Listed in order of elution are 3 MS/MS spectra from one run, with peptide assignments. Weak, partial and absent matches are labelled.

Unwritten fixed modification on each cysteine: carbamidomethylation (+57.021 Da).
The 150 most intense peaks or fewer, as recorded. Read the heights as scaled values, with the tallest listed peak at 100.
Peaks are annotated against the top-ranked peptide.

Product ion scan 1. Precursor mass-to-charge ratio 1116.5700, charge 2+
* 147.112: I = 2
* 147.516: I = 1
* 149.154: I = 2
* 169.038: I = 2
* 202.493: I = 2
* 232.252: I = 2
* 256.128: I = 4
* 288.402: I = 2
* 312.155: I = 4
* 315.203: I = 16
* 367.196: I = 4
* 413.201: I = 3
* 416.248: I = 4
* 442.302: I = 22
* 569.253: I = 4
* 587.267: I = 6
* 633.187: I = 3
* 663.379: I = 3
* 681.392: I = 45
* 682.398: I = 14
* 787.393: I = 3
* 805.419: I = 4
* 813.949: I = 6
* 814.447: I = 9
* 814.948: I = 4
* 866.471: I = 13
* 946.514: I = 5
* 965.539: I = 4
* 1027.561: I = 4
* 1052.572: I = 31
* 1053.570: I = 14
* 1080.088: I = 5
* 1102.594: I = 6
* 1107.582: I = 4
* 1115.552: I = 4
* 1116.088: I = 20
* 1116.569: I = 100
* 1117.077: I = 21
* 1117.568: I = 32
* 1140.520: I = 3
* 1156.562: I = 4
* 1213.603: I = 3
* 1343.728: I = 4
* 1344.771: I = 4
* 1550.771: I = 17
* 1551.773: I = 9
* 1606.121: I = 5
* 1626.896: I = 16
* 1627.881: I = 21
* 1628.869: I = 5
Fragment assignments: 147.112 = y1 +K, 315.203 = y3 +PA, 416.248 = y4 +T, 681.392 = y7 +PPA, 866.471 = y9 +GQ, 965.539 = y10 +V, 1102.594 = y11 +H, 1343.728 = y13 +IQ, 1626.896 = y16 +PSV, 813.949 = y16^2, 1550.771 = b15, 663.379 = y7-H2O, 256.128 = b3-H2O, 587.267 = b6-H2O, 1107.582 = parent-NH3^2, 1116.088 = parent^2, 367.196 = internal PPAT, 682.398 = y7 M+1, 814.447 = y16^2 M+1, 814.948 = y16^2 M+2, 1551.773 = b15 M+1
Suggested sequence: SSVETTPSVIQHVGQPPATPAK isolated at M+1 (very likely)
Matched intensity: 40%

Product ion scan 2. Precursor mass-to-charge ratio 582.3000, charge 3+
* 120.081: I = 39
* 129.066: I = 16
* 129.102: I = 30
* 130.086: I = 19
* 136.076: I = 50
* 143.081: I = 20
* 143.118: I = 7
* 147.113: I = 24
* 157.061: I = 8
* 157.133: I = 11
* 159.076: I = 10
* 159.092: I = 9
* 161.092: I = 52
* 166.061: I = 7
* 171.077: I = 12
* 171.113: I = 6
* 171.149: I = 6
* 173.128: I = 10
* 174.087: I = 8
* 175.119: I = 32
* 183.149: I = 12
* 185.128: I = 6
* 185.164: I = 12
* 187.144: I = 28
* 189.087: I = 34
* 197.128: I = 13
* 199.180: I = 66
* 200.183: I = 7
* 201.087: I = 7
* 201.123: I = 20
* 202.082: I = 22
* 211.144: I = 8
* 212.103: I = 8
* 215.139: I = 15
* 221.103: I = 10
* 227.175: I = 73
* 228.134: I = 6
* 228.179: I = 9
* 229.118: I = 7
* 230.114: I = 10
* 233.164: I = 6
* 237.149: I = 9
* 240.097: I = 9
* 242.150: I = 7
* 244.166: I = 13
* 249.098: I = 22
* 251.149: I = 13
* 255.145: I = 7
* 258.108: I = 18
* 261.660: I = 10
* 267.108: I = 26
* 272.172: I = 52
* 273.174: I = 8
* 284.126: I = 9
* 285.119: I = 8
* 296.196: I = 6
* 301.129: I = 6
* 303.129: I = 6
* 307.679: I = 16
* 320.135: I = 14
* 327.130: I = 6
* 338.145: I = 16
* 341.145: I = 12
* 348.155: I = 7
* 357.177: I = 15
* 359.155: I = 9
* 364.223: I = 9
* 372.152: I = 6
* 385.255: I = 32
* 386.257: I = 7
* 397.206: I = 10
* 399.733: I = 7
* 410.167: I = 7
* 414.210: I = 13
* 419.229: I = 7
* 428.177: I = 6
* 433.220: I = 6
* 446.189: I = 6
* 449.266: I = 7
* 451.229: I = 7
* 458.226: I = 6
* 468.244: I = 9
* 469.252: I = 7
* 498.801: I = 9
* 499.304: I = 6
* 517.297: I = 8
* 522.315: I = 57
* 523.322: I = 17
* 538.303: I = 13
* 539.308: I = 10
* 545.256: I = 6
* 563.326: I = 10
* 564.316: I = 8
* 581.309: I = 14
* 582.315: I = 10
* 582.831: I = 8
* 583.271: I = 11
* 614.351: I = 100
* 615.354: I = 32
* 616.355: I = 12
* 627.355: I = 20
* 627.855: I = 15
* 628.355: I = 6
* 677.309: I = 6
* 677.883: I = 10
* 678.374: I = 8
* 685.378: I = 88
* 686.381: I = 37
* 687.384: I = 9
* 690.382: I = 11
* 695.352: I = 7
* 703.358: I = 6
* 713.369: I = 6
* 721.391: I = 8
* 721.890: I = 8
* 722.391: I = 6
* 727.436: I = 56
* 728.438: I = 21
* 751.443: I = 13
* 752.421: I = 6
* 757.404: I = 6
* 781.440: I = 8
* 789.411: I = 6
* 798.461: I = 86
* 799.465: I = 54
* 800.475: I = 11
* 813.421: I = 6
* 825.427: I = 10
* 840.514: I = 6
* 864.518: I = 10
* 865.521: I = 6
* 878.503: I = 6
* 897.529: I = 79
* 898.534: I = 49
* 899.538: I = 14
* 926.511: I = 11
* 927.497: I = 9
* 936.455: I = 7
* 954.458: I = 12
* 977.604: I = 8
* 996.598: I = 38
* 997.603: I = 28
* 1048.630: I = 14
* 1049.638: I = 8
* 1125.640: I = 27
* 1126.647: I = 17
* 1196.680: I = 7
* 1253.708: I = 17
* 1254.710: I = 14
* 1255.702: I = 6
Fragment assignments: 175.119 = y1 +R, 272.172 = y2 +P, 385.255 = y3 +L, 522.315 = y4 +H, 261.660 = y4^2, 685.378 = y5 +Y, 798.461 = y6 +L, 399.733 = y6^2, 897.529 = y7 +V, 449.266 = y7^2, 996.598 = y8 +V, 498.801 = y8^2, 1125.640 = y9 +E, 563.326 = y9^2, 1196.680 = y10 +A, 1253.708 = y11 +G, 627.355 = y11^2, 677.883 = y12^2 +T, 721.391 = y13^2 +S, 189.087 = b2 +TS, 303.129 = b3 +N, 255.145 = y2-NH3, 781.440 = y6-NH3, 813.421 = y15-NH3^2, 171.077 = b2-H2O, 285.119 = b3-H2O, 372.152 = b4-H2O, 161.092 = a2, 129.066 = internal GA, 159.076 = internal TG, 174.087 = internal SN-CO, 183.149 = internal LP-CO, 201.087 = internal AE, 201.123 = internal EV-CO, 202.082 = internal SN, 211.144 = internal LP, 212.103 = internal TGA-H2O, 229.118 = internal EV, 230.114 = internal TGA, 240.097 = internal GAE-H2O, 251.149 = internal HL, 258.108 = internal GAE, 301.129 = internal YH, 357.177 = internal GAEV, 359.155 = internal TGAE, 414.210 = internal LYH, 136.076 = Y immonium, 273.174 = y2 M+1, 386.257 = y3 M+1, 499.304 = y8^2 M+1, 523.322 = y4 M+1, 627.855 = y11^2 M+1, 628.355 = y11^2 M+2, 686.381 = y5 M+1, 687.384 = y5 M+2, 721.890 = y13^2 M+1, 722.391 = y13^2 M+2, 799.465 = y6 M+1, 800.475 = y6 M+2, 898.534 = y7 M+1, 899.538 = y7 M+2, 997.603 = y8 M+1, 1126.647 = y9 M+1, 1254.710 = y11 M+1
Suggested sequence: TSNSTGAEVVLYHLPR isolated at M+1 (toss-up) or TSN[+0.9840]STGAEVVLYHLPR (long shot)
The 1 Da shift has two readings: isotope or deamidation.

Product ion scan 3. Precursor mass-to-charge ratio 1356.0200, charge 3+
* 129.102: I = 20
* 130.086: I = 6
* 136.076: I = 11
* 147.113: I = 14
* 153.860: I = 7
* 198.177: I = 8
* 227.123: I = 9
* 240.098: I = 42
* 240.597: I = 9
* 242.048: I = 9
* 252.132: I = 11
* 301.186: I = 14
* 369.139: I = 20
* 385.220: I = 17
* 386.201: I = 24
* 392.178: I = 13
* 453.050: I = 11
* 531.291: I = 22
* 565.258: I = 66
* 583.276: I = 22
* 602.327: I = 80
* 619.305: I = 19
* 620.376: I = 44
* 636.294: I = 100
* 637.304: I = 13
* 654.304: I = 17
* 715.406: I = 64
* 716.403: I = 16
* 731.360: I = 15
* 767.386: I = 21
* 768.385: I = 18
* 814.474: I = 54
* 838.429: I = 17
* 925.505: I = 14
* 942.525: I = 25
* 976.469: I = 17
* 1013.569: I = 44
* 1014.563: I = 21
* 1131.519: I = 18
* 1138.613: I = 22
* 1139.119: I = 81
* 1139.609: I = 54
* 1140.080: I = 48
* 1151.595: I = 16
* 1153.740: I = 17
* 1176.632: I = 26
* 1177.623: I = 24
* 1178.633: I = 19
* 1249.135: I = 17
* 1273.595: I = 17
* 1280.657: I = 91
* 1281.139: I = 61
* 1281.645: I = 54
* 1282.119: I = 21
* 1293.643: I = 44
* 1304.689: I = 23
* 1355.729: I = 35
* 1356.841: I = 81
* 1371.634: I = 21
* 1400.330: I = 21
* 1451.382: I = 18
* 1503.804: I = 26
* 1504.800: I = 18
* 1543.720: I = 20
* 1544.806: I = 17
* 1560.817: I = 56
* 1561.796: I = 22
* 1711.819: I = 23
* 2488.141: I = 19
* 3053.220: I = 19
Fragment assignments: 147.113 = y1 +K, 531.291 = y4 +QQQ, 602.327 = y5 +A, 715.406 = y6 +L, 814.474 = y7 +V, 942.525 = y8 +Q, 1013.569 = y9 +A, 1176.632 = y10 +Y, 1304.689 = y11 +Q, 1560.817 = y13 +QQ, 129.102 = y1-H2O, 130.086 = y1-NH3, 385.220 = y3-H2O, 386.201 = y3-NH3, 925.505 = y8-NH3, 240.098 = b2-NH3, 369.139 = b3-NH3, 583.276 = b5-NH3, 654.304 = b6-NH3, 767.386 = b7-NH3, 1131.519 = b18-NH3^2, 136.076 = Y immonium, 716.403 = y6 M+1, 768.385 = b7-NH3 M+1
Suggested sequence: QQELTALYQMQHLQYQQFLIQQQYAQVLAQQQK isolated at M+1 (toss-up) or Q[+0.9840]QELTALYQMQHLQYQQFLIQQQYAQVLAQQQK (long shot)

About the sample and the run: Sample: Homo sapiens. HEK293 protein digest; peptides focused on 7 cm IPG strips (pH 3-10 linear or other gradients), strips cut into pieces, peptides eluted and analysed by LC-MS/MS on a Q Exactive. Proteins were subjected to digestion with trypsin. Ion dissociation was performed by HCD.